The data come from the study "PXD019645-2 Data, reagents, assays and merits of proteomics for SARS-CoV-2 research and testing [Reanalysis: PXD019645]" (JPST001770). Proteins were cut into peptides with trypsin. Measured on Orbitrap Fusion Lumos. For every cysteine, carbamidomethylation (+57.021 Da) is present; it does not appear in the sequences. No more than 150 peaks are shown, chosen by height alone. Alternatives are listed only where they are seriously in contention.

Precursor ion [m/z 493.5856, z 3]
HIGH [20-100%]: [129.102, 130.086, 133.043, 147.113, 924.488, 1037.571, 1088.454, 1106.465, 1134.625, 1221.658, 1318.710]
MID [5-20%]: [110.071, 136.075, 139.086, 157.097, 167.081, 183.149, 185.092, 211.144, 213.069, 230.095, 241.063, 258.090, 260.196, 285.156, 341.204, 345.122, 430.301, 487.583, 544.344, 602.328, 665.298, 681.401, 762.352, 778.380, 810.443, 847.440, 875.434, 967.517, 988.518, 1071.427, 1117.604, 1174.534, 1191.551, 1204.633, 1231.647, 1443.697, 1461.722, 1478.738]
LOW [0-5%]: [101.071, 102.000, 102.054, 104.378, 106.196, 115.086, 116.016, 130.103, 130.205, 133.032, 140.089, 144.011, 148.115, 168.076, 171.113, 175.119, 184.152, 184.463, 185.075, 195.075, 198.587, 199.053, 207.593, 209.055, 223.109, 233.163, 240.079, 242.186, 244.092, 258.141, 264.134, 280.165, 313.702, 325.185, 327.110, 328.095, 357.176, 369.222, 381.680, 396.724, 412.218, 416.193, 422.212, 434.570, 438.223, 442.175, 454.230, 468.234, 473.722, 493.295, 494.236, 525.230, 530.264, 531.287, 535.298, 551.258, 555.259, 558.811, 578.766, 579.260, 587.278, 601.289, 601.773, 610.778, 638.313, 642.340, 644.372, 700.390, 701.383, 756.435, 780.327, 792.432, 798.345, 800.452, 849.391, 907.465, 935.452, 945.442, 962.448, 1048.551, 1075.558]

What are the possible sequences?
CPSPINEHNGLIK, confident, 99%

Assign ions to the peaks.
y10 = 1134.625, y8 = 924.488, a1 = 133.043, y11 = 1221.658, y1 = 147.113, b10-18 = 1088.454, y1-17 = 130.086, b10 = 1106.465, y9 = 1037.571, y1-18 = 129.102, y12 = 1318.710, b3 = 345.122, y6 = 681.401, y5 = 544.344, int(PI-28) = 183.149, int(PS-28) = 157.097, int(PS) = 185.092, y7 = 810.443, Imm-H = 110.071, y2 = 260.196, b2 = 258.090, precursor-18(3+) = 487.583, y11-17 = 1204.633, a2 = 230.095, y4 = 430.301, y11-18(2+) = 602.328, y10-17 = 1117.604, precursor = 1478.738, int(PS-18) = 167.081, int(NGL) = 285.156, y6(2+) = 341.204, int(PI) = 211.144, int(PIN) = 325.185, int(HNGL) = 422.212, y8-17(2+) = 454.230, int(INEH) = 494.236, Imm-E = 102.054, y8-17 = 907.465, y2-18 = 242.186, b4 = 442.175, b3-18 = 327.110, y10-18(2+) = 558.811, b5 = 555.259, b7 = 798.345, b2-18 = 240.079, int(SPIN) = 412.218, b9(2+) = 525.230, y7-18 = 792.432, b7-18 = 780.327, y1 isotope = 148.115, int(PSPINE) = 638.313, y7-18(2+) = 396.724, int(PI-28) isotope = 184.152, int(INE) = 357.176, int(NE) = 244.092, int(GL) = 171.113

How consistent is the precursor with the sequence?
Calculated m/z: 493.5855; error: +0.2 ppm.

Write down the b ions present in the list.
b2, b3, b4, b5, b7, b9 and b10.